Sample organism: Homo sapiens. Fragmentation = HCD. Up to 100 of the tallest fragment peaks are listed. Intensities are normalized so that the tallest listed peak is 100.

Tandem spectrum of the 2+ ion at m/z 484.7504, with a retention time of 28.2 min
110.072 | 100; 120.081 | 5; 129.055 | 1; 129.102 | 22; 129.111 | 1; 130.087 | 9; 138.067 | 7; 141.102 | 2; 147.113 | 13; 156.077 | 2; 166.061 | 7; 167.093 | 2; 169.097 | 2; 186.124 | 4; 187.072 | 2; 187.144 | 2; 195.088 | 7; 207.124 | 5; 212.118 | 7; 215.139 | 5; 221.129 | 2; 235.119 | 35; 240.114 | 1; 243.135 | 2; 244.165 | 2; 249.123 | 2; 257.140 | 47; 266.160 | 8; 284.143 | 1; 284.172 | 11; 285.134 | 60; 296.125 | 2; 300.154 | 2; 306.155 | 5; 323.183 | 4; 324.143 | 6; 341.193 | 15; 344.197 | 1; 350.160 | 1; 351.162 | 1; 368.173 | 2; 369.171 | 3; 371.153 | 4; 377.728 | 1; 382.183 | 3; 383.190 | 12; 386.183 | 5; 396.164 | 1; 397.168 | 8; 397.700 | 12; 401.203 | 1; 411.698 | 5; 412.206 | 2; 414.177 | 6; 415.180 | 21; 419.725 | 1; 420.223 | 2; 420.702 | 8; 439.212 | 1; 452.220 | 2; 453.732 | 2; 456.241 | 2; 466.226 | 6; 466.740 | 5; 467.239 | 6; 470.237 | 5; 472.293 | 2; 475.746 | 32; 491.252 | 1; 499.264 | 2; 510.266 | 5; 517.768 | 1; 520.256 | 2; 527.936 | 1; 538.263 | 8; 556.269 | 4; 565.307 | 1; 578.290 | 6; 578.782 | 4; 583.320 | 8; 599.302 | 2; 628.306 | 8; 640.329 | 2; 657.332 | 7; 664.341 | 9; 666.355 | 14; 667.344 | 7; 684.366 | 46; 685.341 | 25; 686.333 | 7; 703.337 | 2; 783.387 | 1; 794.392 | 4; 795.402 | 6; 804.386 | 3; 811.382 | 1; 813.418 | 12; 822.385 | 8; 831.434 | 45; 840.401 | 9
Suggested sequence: HFTLEGHK
Match probability: 99%
Mods: none | Elemental formula: C44H65N13O12 | Monoisotopic mass: 967.4876 Da | Matched intensity: 63% | Bonds covered: 7 of 7 | Neutral mass: 967.486 Da | Order not fixed by the main ion series: none
Assigned peaks: imm H = 110.07, imm F = 120.08, y1-H2O = 129.10, y1-NH3 = 130.09, y1 = 147.11, internal GH-CO = 167.09, internal EG = 187.07, internal TL-CO = 187.14, internal GH = 195.09, internal TL = 215.14, internal FT-CO = 221.13, internal LE = 243.14, internal FT = 249.12, a2 = 257.14, y2-H2O = 266.16, y2 = 284.17, b2 = 285.13, internal LEG = 300.15, y3-H2O = 323.18, y3 = 341.19, b3-H2O = 368.17, b3 = 386.18, internal TLEG = 401.20, b7++ = 411.70, y4-H2O = 452.22, y4 = 470.24, p-H2O++ = 475.75, internal FTLE = 491.25, b4 = 499.26, y5-H2O = 565.31, y5 = 583.32, b5 = 628.31, y6-H2O = 666.36, y6-NH3 = 667.34, y6 = 684.37, a7 = 794.39, b7-H2O = 804.39, y7-H2O = 813.42, b7 = 822.39, y7 = 831.43